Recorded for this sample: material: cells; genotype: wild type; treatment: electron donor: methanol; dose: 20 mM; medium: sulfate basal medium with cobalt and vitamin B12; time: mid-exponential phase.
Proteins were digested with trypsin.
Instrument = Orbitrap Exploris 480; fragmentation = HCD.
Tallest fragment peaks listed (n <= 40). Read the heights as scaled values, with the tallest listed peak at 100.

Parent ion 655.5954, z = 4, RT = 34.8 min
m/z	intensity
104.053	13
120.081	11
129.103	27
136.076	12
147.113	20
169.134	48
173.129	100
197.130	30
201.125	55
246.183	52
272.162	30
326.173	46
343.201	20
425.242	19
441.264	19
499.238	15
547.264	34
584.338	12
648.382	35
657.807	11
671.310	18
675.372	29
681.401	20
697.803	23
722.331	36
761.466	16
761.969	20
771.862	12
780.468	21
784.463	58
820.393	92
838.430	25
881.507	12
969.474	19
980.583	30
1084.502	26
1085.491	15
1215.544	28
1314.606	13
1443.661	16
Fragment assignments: 147.11 y1 | 246.18 y2 | 675.37 y6 | 838.43 y7 | 969.47 y8 | 1084.50 y9 | 1215.54 y10 | 1314.61 y11 | 657.81 y11^2+ | 1443.66 y12 | 722.33 y12^2+ | 771.86 y13^2+ | 820.39 y14^2+ | 547.26 y14^3+ | 201.13 b2 | 272.16 b3 | 343.20 b4 | 784.46 b8 | 881.51 b9 | 441.26 b9^2+ | 980.58 b10 | 129.10 y1-18 | 173.13 a2 | 169.13 internal PV-28 | 197.13 internal PV | 326.17 internal EPV | 425.24 internal VPVE | 671.31 internal PVEVMD | 104.05 imm(M) | 136.08 imm(Y)
Top hit: SLAALAKEPVPVEVMDMYGEKDVK
ID confidence: secure
Modifications: none | Error: +7.2 ppm | Matched intensity: 83% | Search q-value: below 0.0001 | From protein: Malate dehydrogenase (C3Y92_04735, A0A4P6HIF0) | Protein positions: 348-371 | Neutral mass: 2618.352 Da | Order taken from the database: S1-L2, L5-E8, G19-D22